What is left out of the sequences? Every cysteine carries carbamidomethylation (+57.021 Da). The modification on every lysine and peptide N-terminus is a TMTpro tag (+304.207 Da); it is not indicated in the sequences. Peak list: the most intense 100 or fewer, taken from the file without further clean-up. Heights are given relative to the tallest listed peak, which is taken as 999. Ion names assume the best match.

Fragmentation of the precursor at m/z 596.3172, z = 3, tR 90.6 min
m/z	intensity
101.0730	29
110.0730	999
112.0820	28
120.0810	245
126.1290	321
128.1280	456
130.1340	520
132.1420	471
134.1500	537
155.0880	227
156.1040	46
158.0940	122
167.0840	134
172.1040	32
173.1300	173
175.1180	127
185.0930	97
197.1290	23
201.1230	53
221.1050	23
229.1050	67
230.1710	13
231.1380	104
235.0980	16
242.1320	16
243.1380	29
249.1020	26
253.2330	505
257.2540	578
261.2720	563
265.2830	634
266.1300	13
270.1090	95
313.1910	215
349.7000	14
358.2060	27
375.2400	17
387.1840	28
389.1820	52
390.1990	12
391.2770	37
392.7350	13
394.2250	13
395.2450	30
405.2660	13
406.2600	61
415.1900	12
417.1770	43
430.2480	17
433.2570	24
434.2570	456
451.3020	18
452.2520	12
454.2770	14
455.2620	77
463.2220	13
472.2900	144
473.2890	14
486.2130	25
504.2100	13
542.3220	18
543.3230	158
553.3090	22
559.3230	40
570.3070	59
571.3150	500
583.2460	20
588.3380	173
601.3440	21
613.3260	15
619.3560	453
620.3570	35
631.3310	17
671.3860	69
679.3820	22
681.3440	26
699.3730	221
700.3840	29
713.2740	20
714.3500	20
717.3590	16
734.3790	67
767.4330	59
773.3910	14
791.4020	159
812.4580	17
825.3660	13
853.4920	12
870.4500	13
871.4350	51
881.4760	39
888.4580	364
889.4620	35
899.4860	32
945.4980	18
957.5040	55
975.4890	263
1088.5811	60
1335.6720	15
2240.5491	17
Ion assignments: 110.0730 immonium H, 134.1500 reporter ion, 130.1340 reporter ion, 571.3150 b2, 132.1420 reporter ion, 434.2570 b1, 128.1280 reporter ion, 619.3560 y5, 888.4580 y8, 126.1290 reporter ion, 975.4890 y9, 120.0810 immonium F, 699.3730 b3, 173.1300 internal IS-CO, 791.4020 y7, 543.3230 a2, 472.2900 y4, 175.1180 y1, 158.0940 y1-NH3, 185.0930 internal SP, 270.1090 internal PGD, 455.2620 y4-NH3, 671.3860 a3, 734.3790 y6, 406.2600 a1, 1088.5811 y10, 201.1230 internal IS, 871.4350 y8-NH3, 417.1770 internal PGDF, 881.4760 b5-H2O, 889.4620 y8 isotope, 620.3570 y5 isotope, 899.4860 b5, 358.2060 y3-NH3, 553.3090 b2-H2O, 601.3440 y5-H2O, 812.4580 b4, 375.2400 y3, 717.3590 y6-NH3, 1335.6720 y12-H2O, 773.3910 y7-H2O, 473.2890 y4 isotope, 454.2770 y4-H2O, 870.4500 y8-H2O
Possible identities:
#1 EHQISPGDFPSLR [0.99]
Elemental formula: C73[13C]7H124N20[15N]2O24
Theoretical neutral mass: 1785.9334 Da
Precursor mass error: -2.0 ppm
Share of listed intensity explained: 64%
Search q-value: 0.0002
Observed mass: 1785.930 Da
Residues the ladder does not order: S11-L12

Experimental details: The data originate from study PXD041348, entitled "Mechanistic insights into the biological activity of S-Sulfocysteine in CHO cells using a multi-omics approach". This one is from Cricetulus griseus. Conditions of this sample: run type: fraction series; strain: CHO-K1 GS; material: cells; extract: tryptic peptides, high pH reversed-phase fraction; fraction: fraction 2. Digestion was done with trypsin. Recorded on timsTOF Pro.